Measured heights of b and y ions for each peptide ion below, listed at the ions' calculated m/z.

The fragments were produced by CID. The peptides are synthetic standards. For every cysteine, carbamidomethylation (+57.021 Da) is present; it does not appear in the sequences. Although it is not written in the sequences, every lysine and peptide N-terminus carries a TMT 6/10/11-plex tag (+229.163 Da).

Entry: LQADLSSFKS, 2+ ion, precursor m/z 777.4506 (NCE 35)
[343.254,19] b(1)|[463.308,11] y(2)|[471.313,24] b(2)|[542.350,13] b(3)|[610.376,10] y(3)|[657.377,100] b(4)|[697.408,19] y(4)|[724.929,86] b(9) 2+|
[770.461,5] b(5)|[784.440,13] y(5)|[857.493,13] b(6)|[897.524,80] y(6)|[944.525,6] b(7)|[1012.551,20] y(7)|[1083.588,26] y(8)|[1091.593,6] b(8)|
[1211.647,22] y(9)

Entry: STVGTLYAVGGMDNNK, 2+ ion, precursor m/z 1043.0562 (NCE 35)
[317.202,2] b(1)|[376.276,25] y(1)|[418.250,7] b(2)|[490.319,7] y(2)|[517.318,11] b(3)|[574.340,10] b(4)|[604.362,39] y(3)|[649.324,2] y(10) 2+|
[675.387,26] b(5)|[705.866,3] y(11) 2+|[719.389,9] y(4)|[756.390,1] y(12) 2+|[784.901,3] y(13) 2+|[788.472,32] b(6)|[834.435,3] y(14) 2+|[850.429,6] y(5)|
[884.959,2] y(15) 2+|[907.451,25] y(6)|[951.535,48] b(7)|[964.472,100] y(7)|[1022.572,50] b(8)|[1063.540,26] y(8)|[1121.640,48] b(9)|[1134.578,41] y(9)|
[1178.662,13] b(10)|[1235.683,9] b(11)|[1297.641,36] y(10)|[1366.724,7] b(12)|[1410.725,16] y(11)|[1481.751,25] b(13)|[1511.773,6] y(12)|[1568.794,18] y(13)|
[1595.794,6] b(14)|[1667.862,5] y(14)|[1709.837,11] b(15)|[1768.910,3] y(15)

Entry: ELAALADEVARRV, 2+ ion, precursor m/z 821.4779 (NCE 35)
[274.187,1] y(2)|[359.213,7] b(1)|[365.222,1] y(6) 2+|[472.297,8] b(2)|[501.326,1] y(4)|[514.796,1] y(9) 2+|[543.334,10] b(3)|[585.833,2] y(11) 2+|
[600.394,5] y(5)|[614.371,13] b(4)|[642.375,17] y(12) 2+|[684.888,9] b(11) 2+|[727.455,14] b(5)|[729.437,49] y(6)|[762.938,100] b(12) 2+|[798.492,17] b(6)|
[844.464,1] y(7)|[913.519,87] b(7)|[915.501,3] y(8)|[1028.585,2] y(9)|[1042.562,9] b(8)|[1099.622,2] y(10)|[1141.630,3] b(9)|[1170.659,1] y(11)|
[1212.667,2] b(10)|[1283.743,2] y(12)|[1368.768,6] b(11)

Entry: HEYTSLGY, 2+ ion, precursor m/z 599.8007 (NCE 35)
[182.081,2] y(1)|[239.103,6] y(2)|[352.187,4] y(3)|[367.229,2] b(1)|[380.695,6] b(4) 2+|[424.211,28] b(5) 2+|[439.219,3] y(4)|[480.753,14] b(6) 2+|
[496.272,6] b(2)|[509.264,100] b(7) 2+|[540.266,8] y(5)|[659.335,6] b(3)|[703.330,1] y(6)|[760.383,9] b(4)|[847.415,12] b(5)|[960.499,10] b(6)|
[1017.520,4] b(7)